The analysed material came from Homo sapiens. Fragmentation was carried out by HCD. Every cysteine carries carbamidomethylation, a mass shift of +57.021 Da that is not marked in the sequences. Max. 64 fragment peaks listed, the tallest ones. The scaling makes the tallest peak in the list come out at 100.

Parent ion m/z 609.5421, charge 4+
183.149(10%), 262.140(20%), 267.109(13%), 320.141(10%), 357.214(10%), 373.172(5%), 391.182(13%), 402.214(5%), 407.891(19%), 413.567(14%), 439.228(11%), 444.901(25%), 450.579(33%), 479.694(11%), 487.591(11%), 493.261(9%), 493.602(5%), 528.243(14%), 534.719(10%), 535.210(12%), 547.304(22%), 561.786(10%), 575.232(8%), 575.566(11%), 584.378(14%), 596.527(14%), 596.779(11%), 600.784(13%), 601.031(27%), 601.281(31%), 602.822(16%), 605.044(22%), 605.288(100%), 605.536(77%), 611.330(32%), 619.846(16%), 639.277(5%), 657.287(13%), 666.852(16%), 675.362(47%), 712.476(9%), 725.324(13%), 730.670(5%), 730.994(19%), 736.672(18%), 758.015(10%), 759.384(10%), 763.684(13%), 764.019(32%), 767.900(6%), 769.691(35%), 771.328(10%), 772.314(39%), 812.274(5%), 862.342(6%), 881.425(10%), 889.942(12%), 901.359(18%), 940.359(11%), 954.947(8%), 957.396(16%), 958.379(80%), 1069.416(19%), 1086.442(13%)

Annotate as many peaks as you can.
y2 +DK 262.140, y3 +Q(deam) 391.182, y4 +H 528.243, y5 +E 657.287, y6 +D 772.314, y7 +E 901.359, y8 +G 958.379, y8^2 479.694, y9 +Q 1086.442, y14^2 862.342, y14^3 575.232, y18^3 736.672, y19^3 +V 769.691, b3 +KVE 357.214, b5 +KV 584.378, b6 +K 712.476, b9^2 +HED 547.304, b10^2 +Q 611.330, b10^3 407.891, b11^2 +Q 675.362, b11^3 450.579, b12^3 +Q 493.261, b13^2 +G 767.900, b15^2 +ED 889.942, b19^3 763.684, y3-H2O 373.172, y5-H2O 639.277, y5-H2O^2 320.141, y8-H2O 940.359, y9-NH3 1069.416, y9-H2O^2 534.719, y9-NH3^2 535.210, b10-NH3^2 602.822, b11-NH3^2 666.852, b13-NH3^2 759.384, b15-NH3^2 881.425, prec-H2O^4 605.044, prec-NH3^4 605.288, internal-HE 267.109, y14^3 M+1 575.566, prec-NH3^4 M+1 605.536, b19^3 M+1 764.019

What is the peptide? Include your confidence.
  KVEKVKHEDQQQGEDEHQ(deam)DK, probability 99%

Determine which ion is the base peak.
Ion: prec-NH3^4. m/z: 605.288. Corresponds to the whole peptide after loss of ammonia.

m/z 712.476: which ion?
The ion b6 accounts for m/z 712.476: the first 6 residues (KVEKVK), charge 1+.

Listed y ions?
y2, y3, y4, y5, y6, y7, y8, y9, y14, y18 and y19.

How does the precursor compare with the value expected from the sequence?
Referenced to the computed m/z of 609.5413, the error is +1.3 ppm.